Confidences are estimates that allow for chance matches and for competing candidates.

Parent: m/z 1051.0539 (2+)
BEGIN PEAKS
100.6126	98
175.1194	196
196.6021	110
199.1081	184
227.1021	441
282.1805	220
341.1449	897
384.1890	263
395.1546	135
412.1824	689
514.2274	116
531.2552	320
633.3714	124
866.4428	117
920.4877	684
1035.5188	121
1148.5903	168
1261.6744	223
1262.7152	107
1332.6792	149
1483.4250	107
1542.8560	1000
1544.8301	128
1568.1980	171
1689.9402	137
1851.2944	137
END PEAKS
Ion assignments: y1 175.1194; y5 633.3714; y8 920.4877; y9 1035.5188; y10 1148.5903; y11 1261.6744; y14 1542.8560; y15 1689.9402; b2 227.1021; b3 341.1449; b4 412.1824; b4-NH3 395.1546; a2 199.1081; a4 384.1890; int(PLA) 282.1805
Proposed sequence: PENAFPLALLDGTELTMLR
Certainty: 0.99
Elemental formula: C94H153N23O29S; Calculated monoisotopic mass: 2100.0925 Da; Matched intensity: 78%; Bonds covered: 10 of 18; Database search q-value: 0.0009; Protein's organism: Haloferax volcanii

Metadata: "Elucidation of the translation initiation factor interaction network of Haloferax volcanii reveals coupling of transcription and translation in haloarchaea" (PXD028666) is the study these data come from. The origin of the sample is Haloferax volcanii. Experimental condition: material: cytoplasmic extract, nickel affinity eluate; extract: His6-tag co-affinity isolation, tryptic digest. For digestion, trypsin was used. Instrument: LTQ Orbitrap Velos; fragmentation: HCD.